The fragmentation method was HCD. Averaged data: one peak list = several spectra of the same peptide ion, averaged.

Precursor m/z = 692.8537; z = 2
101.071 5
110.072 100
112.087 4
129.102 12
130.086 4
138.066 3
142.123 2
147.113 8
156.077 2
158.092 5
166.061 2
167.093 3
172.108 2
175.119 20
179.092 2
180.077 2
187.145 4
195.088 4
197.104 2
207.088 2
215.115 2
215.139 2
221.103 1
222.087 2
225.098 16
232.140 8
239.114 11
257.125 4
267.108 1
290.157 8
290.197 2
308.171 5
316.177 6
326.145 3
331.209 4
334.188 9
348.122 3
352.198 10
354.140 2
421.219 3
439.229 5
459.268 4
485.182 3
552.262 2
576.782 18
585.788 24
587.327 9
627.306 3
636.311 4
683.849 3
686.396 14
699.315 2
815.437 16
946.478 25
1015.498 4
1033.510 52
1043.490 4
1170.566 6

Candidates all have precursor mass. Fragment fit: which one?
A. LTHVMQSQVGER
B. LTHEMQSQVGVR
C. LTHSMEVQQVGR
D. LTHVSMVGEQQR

Best fit: C

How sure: secure
Annotated peaks: 175.119 is y1; 232.140 is y2; 331.209 is y3; 459.268 is y4; 587.327 is y5; 686.396 is y6; 815.437 is y7; 946.478 is y8; 1033.510 is y9; 1170.566 is y10; 585.788 is y10++; 636.311 is y11++; 215.139 is b2; 352.198 is b3; 439.229 is b4; 699.315 is b6; 158.092 is y1-NH3; 215.115 is y2-NH3; 1015.498 is y9-H2O; 576.782 is y10-H2O++; 627.306 is y11-H2O++; 334.188 is b3-H2O; 421.219 is b4-H2O; 552.262 is b5-H2O; 187.145 is a2; 683.849 is parent-H2O++; 197.104 is int HS-CO; 207.088 is int HS-H2O; 221.103 is int TH-H2O; 225.098 is int HS; 239.114 is int TH; 257.125 is int QQ; 326.145 is int THS; 348.122 is int SME; 485.182 is int HSME; 101.071 is immonium Q; 110.072 is immonium H; 112.087 is immonium R-NH3